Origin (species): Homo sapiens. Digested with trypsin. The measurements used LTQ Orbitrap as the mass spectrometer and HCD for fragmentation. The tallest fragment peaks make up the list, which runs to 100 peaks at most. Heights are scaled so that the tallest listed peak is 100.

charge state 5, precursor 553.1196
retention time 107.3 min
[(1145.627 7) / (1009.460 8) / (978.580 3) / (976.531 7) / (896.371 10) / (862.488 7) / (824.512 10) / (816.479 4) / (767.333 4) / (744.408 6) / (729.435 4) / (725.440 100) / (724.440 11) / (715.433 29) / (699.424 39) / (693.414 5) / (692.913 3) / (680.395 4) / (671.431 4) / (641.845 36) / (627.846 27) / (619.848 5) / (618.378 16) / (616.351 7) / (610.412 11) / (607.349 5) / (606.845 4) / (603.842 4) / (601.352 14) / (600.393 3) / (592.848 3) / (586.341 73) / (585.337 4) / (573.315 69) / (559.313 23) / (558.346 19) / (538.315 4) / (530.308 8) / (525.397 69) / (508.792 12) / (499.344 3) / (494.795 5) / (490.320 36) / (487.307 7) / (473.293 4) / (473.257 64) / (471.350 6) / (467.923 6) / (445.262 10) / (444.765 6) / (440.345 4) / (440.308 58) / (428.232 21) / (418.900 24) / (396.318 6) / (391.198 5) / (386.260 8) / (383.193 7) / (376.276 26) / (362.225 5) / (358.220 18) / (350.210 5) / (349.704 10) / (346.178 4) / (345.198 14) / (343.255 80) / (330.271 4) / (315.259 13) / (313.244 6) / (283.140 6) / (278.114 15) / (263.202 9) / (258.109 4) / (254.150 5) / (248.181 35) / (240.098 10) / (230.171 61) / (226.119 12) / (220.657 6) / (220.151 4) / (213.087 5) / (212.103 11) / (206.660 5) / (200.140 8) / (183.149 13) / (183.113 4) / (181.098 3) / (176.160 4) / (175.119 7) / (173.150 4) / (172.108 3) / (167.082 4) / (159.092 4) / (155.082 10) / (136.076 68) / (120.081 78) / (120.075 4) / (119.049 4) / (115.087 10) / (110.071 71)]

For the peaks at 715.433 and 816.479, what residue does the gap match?
Subtraction gives 101.046, which matches the residue mass of threonine (T) (101.048).

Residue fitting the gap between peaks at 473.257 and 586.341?
Here the gap is 113.084, a match for leucine or isoleucine (L/I) with its residue mass of 113.084.

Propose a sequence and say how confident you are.
* [TMT6plex]-DQLIYNLLK[TMT6plex]EEQTPQNK[TMT6plex] (99%)

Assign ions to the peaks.
136.076: imm. Y
230.171: intact tag
345.198: b1
349.704: y4-17^2+
358.220: y4^2+
376.276: y1
391.198: int. IYN
445.262: a2
473.257: b2
473.293: y2-17
490.320: y2
558.346: a3
586.341: b3
600.393: int. LK[TMT6plex]E
601.352: y3-17
616.351: int. K[TMT6plex]EE
618.378: y3
671.431: a4
699.424: b4
715.433: y4
729.435: int. LK[TMT6plex]EE
744.408: int. K[TMT6plex]EEQ
816.479: y5
862.488: b5
976.531: b6

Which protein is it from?
L-lactate dehydrogenase A chain (LDHA, P00338), residues 6 to 22.

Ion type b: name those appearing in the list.
b1, b2, b3, b4, b5 and b6.

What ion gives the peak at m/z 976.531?
m/z 976.531 is labelled b6, which refers to the first 6 residues (DQLIYN), charge 1+.